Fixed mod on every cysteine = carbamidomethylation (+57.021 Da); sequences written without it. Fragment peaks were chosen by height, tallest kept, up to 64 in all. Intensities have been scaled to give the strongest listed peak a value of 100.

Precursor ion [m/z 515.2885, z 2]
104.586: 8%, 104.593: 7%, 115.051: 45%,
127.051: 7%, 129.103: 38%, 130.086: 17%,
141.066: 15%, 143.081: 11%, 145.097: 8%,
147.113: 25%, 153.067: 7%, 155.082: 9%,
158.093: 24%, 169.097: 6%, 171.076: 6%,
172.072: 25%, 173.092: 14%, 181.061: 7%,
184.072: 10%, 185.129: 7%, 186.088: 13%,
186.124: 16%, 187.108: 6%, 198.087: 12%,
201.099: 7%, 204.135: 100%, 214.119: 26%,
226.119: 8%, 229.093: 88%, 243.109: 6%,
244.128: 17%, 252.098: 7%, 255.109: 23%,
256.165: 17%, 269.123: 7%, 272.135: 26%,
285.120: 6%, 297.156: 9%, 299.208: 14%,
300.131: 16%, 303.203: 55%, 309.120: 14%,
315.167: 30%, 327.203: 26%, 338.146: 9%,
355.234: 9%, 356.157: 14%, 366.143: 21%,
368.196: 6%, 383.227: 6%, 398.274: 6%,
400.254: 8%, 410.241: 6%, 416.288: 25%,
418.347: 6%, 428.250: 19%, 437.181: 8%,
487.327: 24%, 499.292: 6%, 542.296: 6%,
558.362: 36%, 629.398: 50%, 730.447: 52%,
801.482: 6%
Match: GGNATAAALVGK
Confidence: 99%
PTMs: none
Calculated mass: 1028.5615 Da
Error: +1.0 ppm
Explained intensity: 76%
Bond coverage: 10 of 11
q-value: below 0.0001
Source protein: Large ribosomal subunit protein uL18 (rplR, Q7WRA7)
Position in protein: 68-79
Taxon: Bordetella bronchiseptica
Precursor neutral mass: 1028.562 Da
Stretches of unproven order: none
Fragment matches: b2 115.05, y1-H2O 129.10, y1-NH3 130.09, int. AA 143.08, int. AT-CO 145.10, y1 147.11, int. AT-H2O 155.08, int. NA-CO 158.09, int. GN 172.07, int. AT 173.09, int. AL 185.13, int. NA 186.09, y2-H2O 186.12, y2-NH3 187.11, a3 201.10, y2 204.14, int. AAA 214.12, int. ATA-H2O 226.12, b3 229.09, int. GNA 243.11, int. ATA 244.13, int. AAL 256.17, a4 272.14, b4 300.13, y3 303.20, int. ATAA 315.17, int. AAAL 327.20, int. AALV 355.23, y4-H2O 398.27, y4 416.29, y5 487.33, y6 558.36, y7 629.40, y8 730.45, y9 801.48

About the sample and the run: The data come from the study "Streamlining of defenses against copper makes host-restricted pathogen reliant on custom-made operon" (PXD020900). Species of origin: Bordetella bronchiseptica. Sample conditions: material: cells; medium: Stainer-Scholte medium. Protease used: trypsin. Which instrument? Q Exactive.